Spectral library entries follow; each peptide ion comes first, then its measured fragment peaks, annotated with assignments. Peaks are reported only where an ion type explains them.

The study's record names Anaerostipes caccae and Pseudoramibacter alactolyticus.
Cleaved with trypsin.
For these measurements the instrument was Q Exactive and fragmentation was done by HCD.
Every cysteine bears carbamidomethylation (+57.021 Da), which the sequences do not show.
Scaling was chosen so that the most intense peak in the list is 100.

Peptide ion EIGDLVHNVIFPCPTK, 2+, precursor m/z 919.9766
129.101(30.2) y1-H2O
147.112(20.5) y1
185.165(10.6) internal-LV-CO
213.160(10.8) internal-LV
215.138(26.5) a2
345.212(74.0) y3
397.172(28.5) b4-H2O
415.182(14.3) b4
505.243(15.6) y4
528.268(12.3) b5
602.295(100.0) y5
746.386(11.1) b7-H2O
749.363(43.5) y6
764.393(18.1) b7
862.450(26.4) y7
878.438(25.7) b8
910.969(24.7) parent-H2O^2+
959.500(16.2) b9-H2O
961.510(18.0) y8
977.500(50.3) b9
1072.579(16.2) b10-H2O
1075.556(37.7) y9
1090.586(38.5) b10
1212.624(59.7) y10
1220.622(12.9) b11-NH3
1237.664(34.9) b11
Probability correct: 99%

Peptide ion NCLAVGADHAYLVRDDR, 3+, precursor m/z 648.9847
158.092(7.2) y1-NH3
175.119(32.4) y1
275.081(76.7) b2
290.146(62.5) y2
371.139(9.3) b3-NH3
388.164(43.9) b3
442.173(6.9) b4-NH3
459.204(13.6) b4
572.796(61.6) y9^2+
630.311(13.5) y10^2+
665.828(11.9) y11^2+
685.337(11.8) y12-H2O^2+
685.831(10.8) y12-NH3^2+
694.339(100.0) y12^2+
735.362(10.5) y13-NH3^2+
743.872(78.8) y13^2+
770.388(12.7) y14-H2O^2+
779.390(93.2) y14^2+
826.926(6.9) y15-H2O^2+
827.423(11.9) y15-NH3^2+
835.934(60.9) y15^2+
1312.628(7.7) y11-H2O
Probability correct: 99%

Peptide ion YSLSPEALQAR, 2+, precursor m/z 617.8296
86.097(100.0) imm. L/I
136.076(55.4) imm. Y
173.129(6.1) internal-SL-CO
175.119(4.5) y1
201.124(10.6) internal-SL
223.108(12.8) a2
233.092(6.8) b2-H2O
251.104(13.4) b2
270.146(4.0) internal-SLS-H2O
288.156(4.3) internal-SLS
314.171(3.4) internal-EAL
346.176(9.8) b3-H2O
392.718(15.0) y7^2+
451.222(3.6) b4
558.335(10.6) y5
687.377(8.9) y6
784.431(64.2) y7
871.463(28.6) y8
984.545(10.6) y9
Probability correct: 99%